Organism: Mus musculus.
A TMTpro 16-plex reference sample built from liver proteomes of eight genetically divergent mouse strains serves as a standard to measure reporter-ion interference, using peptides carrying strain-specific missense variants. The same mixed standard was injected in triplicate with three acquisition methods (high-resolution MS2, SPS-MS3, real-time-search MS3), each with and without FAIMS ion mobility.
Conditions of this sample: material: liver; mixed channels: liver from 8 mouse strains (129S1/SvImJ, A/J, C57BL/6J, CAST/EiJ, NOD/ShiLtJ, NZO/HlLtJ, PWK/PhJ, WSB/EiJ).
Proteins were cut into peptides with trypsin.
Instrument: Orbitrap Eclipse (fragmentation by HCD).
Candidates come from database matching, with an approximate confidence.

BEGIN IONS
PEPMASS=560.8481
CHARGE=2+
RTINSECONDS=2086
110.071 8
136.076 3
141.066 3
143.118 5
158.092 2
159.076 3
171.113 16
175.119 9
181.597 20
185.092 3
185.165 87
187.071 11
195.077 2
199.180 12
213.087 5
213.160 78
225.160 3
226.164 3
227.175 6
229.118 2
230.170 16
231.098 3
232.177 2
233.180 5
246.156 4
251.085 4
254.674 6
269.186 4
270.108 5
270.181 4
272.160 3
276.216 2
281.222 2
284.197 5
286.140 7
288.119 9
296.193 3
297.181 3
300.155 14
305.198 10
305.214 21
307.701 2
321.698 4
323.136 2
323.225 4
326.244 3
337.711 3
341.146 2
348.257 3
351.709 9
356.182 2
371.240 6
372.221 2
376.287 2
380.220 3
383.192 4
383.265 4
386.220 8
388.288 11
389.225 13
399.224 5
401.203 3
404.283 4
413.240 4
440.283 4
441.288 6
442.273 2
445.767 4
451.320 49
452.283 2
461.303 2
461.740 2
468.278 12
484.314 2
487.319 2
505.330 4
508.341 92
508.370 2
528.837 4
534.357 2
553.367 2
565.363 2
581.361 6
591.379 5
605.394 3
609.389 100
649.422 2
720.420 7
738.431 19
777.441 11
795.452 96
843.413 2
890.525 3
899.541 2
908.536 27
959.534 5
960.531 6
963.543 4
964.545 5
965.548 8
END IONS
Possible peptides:
1. VLLGETGK(tmtpro) [high, 99%]
Formula: C44[13C]7H90N10[15N]2O15
Monoisotopic mass: 1119.6824 Da
Matched intensity: 71%
Bond coverage: 6 of 7
Protein: Small ribosomal subunit protein uS17 (Rps11, P62281)
Protein positions: 23-30
Neutral mass: 1119.682 Da
Residues whose order the peaks leave open: V1-L2
Annotated peaks:
TG-H2O internal 141.066
LG-CO internal 143.118
TG internal 159.076
LG internal 171.113
a2 185.165
GE internal 187.071
LL-CO internal 199.180
ET-H2O internal 213.087
b2 213.160
LL internal 227.175
ET internal 231.098
GET-H2O internal 270.108
LLG internal 284.197
GET internal 288.119
LGE internal 300.155
cleaved tag 305.214
b3 326.244
b4 383.265
y5-H2O^2 389.225
LGET internal 401.203
LLGE internal 413.240
y6-H2O^2 445.767
y1 451.320
y2 508.341
y3-H2O 591.379
y3 609.389
y4-H2O 720.420
y4 738.431
y5-H2O 777.441
y5 795.452
y6-H2O 890.525
y6 908.536